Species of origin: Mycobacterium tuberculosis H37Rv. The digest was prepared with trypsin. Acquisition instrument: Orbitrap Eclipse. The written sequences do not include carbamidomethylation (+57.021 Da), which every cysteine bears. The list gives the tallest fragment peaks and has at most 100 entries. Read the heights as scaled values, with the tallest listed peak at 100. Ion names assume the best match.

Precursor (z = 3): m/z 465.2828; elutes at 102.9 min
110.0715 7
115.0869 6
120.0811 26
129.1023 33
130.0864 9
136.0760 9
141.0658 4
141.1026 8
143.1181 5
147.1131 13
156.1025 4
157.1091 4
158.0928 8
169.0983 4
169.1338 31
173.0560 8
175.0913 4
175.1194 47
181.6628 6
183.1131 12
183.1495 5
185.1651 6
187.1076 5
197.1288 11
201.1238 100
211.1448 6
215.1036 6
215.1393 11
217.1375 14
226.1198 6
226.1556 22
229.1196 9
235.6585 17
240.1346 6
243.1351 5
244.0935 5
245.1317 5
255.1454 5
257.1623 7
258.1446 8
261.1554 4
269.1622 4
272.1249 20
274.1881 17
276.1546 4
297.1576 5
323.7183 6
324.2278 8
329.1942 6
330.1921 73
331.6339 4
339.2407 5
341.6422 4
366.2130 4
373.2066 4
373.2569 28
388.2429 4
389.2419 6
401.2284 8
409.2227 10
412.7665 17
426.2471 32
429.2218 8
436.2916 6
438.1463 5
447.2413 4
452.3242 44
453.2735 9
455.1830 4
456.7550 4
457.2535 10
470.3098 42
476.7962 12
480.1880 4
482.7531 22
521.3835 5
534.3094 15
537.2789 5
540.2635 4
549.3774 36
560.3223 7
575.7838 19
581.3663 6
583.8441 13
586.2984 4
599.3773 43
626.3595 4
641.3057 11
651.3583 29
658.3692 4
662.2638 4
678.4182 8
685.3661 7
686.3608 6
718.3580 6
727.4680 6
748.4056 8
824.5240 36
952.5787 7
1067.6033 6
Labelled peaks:
175.1194 → y1
452.3242 → b4
549.3774 → b5
426.2471 → y4
651.3583 → y6
226.1556 → b2
409.2227 → y4-NH3
324.2278 → int. PLL
748.4056 → y7
158.0928 → y1-NH3
323.7183 → b6 2+
329.1942 → y3
339.2407 → b3
537.2789 → y5-NH3
521.3835 → a5
157.1091 → y1-H2O
Sequences that fit:
#1 KPLLPPPPQPPGR 99%
Chemical formula: C66H108N18O15
Theoretical neutral mass: 1392.8242 Da
Intensity explained: 22%
Backbone bonds with an ion: 9 of 12
Protein match: Uncharacterized glycosyl hydrolase Rv3401 (Rv3401, P9WN13)
Organism: Mycobacterium tuberculosis